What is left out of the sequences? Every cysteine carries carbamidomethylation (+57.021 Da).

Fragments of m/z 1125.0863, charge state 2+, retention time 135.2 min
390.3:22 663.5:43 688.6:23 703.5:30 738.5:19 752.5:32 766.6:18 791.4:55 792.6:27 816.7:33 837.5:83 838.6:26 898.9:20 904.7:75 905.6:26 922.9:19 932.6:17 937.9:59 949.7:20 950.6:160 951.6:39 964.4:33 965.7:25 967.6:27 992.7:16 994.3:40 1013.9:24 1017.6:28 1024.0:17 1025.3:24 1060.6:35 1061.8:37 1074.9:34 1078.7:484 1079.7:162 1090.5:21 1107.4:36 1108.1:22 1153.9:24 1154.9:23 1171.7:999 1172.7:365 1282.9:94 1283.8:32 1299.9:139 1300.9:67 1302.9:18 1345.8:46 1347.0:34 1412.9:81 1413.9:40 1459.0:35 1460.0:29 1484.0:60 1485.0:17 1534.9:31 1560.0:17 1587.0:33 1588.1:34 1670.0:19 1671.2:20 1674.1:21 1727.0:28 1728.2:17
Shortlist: {"YVIFGGEALQPGLLQSWNEK": 0.99}
Modified residues: none | Precursor mass error: +2.3 ppm | Bonds covered: 13 of 19 | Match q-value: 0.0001 | Species: Bacillus subtilis | Order not shown by the fragments: Y1-V2, I3-F4, G6-E7, P11-G12, N18-K20
Fragment annotation: y(3) = 390.3; y(5) = 663.5; y(6) = 791.4; y(7) = 904.7; y(8) = 1017.6; y(10) = 1171.7; y(11) = 1299.9; y(12) = 1412.9; y(13) = 1484.0; y(15) = 1670.0; y(16) = 1727.0; y(18)++ = 994.3; b(7) = 766.6; b(8) = 837.5; b(9) = 950.6; b(10) = 1078.7; b(13) = 1345.8; b(14) = 1459.0; b(15) = 1587.0; b(16) = 1674.1; y(11)-NH3 = 1282.9; b(9)-H2O = 932.6; b(10)-H2O = 1060.6; b(10)-NH3 = 1061.8; y(6) isotope = 792.6; b(8) isotope = 838.6; y(7) isotope = 905.6; b(9) isotope = 951.6; b(10) isotope = 1079.7; y(10) isotope = 1172.7; y(11)-NH3 isotope = 1283.8; y(11) isotope = 1300.9; b(13) isotope = 1347.0; y(12) isotope = 1413.9; b(14) isotope = 1460.0; y(13) isotope = 1485.0; b(15) isotope = 1588.1; y(15) isotope = 1671.2; y(16) isotope = 1728.2

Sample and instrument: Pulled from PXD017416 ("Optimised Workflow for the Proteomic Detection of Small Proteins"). The sample comes from Bacillus subtilis subsp. subtilis str. 168. Recorded for this sample: strain: 168 trp+; material: cells; extract: trypsin digest; method: LTQ Orbitrap Elite, CID. The protein sample was treated with trypsin for digestion. Fragmentation technique: CID. Low-resolution MS/MS; allow 0.5 m/z on fragment masses.